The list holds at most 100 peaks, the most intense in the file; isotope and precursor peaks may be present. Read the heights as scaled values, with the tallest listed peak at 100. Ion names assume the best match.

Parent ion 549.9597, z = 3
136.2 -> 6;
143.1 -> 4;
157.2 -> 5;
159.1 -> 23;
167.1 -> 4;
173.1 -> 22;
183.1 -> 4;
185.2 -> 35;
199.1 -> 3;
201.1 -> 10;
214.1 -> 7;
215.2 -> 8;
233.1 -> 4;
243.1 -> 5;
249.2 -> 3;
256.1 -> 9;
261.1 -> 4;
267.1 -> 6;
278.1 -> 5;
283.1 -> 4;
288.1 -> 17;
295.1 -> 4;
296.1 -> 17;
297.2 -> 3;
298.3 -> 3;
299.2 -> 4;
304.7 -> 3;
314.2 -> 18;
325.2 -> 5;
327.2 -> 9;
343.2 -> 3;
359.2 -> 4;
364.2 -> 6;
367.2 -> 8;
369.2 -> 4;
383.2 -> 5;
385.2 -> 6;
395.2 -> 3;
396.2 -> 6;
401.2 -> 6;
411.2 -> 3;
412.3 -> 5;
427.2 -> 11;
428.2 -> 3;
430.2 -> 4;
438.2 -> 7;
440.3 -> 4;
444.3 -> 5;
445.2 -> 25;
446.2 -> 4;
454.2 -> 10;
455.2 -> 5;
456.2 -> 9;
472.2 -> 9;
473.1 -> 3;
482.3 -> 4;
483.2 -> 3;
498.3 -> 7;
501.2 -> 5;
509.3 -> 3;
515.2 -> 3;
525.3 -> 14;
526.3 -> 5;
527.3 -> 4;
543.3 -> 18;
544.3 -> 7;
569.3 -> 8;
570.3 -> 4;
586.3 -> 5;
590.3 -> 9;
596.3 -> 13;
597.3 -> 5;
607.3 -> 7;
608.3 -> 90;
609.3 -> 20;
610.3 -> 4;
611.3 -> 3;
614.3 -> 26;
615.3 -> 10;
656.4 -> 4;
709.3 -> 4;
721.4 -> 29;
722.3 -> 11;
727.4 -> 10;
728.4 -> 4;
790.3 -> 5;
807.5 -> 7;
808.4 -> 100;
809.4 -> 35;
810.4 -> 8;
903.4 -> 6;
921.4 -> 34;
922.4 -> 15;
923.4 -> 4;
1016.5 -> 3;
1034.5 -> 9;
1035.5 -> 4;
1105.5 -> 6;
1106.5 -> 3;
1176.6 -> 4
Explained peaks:
mz,ion
159.1,b2
167.1,y1-18
185.2,y1
201.1,b4^2
288.1,b3
296.1,y2-18
314.2,y2
364.2,b8^2
383.2,b4-18
401.2,b4
427.2,y3-18
445.2,y3
446.2,y3+i
454.2,b5-18
472.2,b5
473.1,b5+i
525.3,b6-18
526.3,b6-18+i
543.3,b6
544.3,b6+i
590.3,y4-18
596.3,b7-18
597.3,b7-18+i
608.3,y4
609.3,y4+i
614.3,b7
615.3,b7+i
709.3,b8-18
721.4,y5
722.3,y5+i
727.4,b8
728.4,b8+i
790.3,y6-18
808.4,y6
809.4,y6+i
921.4,y7
922.4,y7+i
1034.5,y8
1035.5,y8+i
1105.5,y9
1106.5,y9+i
1176.6,y10
Sequence: SAELAAALLSIYMER[+10.0083]
Reliability: firm, 99%
Alternatives: none
Calculated monoisotopic mass: 1646.8577 Da | Share of listed intensity explained: 70% | Backbone bonds with an ion: 13 of 14 | Protein match: Extended synaptotagmin-1 (ESYT1, Q9BSJ8) | Position in protein: 792-806 | Residues whose order the peaks leave open: S1-A2

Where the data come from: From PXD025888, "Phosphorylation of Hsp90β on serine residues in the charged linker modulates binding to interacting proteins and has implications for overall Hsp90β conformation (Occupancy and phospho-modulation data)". Organism: Homo sapiens. Acquisition was done on Orbitrap Fusion. Fragment m/z values are accurate only to about 0.5.